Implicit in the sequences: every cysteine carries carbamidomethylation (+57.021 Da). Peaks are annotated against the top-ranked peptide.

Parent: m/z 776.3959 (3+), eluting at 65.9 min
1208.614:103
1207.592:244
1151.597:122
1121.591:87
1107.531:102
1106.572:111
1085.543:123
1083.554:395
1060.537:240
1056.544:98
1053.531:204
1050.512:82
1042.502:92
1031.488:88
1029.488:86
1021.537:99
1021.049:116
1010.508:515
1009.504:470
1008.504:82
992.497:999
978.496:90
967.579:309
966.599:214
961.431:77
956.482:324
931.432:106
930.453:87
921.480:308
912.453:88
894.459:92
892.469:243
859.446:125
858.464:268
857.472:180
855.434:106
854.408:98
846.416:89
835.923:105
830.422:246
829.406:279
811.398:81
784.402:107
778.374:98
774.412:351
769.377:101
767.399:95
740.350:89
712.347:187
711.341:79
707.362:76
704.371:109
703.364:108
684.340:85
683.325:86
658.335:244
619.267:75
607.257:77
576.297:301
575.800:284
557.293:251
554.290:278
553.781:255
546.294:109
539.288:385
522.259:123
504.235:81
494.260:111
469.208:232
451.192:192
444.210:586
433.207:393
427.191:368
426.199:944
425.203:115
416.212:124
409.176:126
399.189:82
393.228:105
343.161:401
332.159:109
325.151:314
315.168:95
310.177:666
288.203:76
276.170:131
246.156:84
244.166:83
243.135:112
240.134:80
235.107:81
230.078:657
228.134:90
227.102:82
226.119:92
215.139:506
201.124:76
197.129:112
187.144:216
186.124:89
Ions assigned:
m/z 310.177: y2 +YK
m/z 425.203: y3 +D
m/z 992.497: y8
m/z 956.482: y15++
m/z 416.212: b4
m/z 658.335: b6 +EI
m/z 858.464: b8 +SL
m/z 1060.537: b9 +W(ox)
m/z 1207.592: b10 +F
m/z 1009.504: b17++
m/z 399.189: b4-NH3
m/z 1042.502: b9-H2O
m/z 522.259: b9-NH3++
m/z 683.325: internal-PEELVD
Possible sequences:
- SAEKEISLW(ox)FKPEELVDYK [very low, 30%]
Observed mass: 2326.166 Da

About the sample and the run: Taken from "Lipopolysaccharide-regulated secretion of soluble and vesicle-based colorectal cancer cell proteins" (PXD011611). Taxon: Homo sapiens. Recorded for this sample: health: colorectal cancer. Protease used: trypsin. Fragmentation by HCD; spectra measured on Q Exactive.